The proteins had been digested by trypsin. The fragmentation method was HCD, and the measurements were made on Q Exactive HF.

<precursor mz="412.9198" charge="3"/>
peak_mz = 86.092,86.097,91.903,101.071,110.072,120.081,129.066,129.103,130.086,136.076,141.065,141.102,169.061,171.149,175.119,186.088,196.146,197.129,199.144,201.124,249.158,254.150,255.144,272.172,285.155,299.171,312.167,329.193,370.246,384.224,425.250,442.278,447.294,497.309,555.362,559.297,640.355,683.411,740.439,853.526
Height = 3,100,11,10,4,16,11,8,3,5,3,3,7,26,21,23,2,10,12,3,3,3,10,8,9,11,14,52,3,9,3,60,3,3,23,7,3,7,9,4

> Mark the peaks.
86.097 imm. L/I | 101.071 imm. Q | 171.149 a2 | 175.119 y1 | 186.088 GQ internal | 199.144 b2 | 255.144 y2-NH3 | 272.172 y2 | 285.155 VGQ internal | 299.171 GQL internal | 312.167 y3-NH3 | 329.193 y3 | 384.224 b4 | 425.250 y4-NH3 | 442.278 y4 | 497.309 b5 | 555.362 y5 | 740.439 y7 | 853.526 y8

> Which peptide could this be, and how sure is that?
VVGQLGQILGPR (prob. 99%)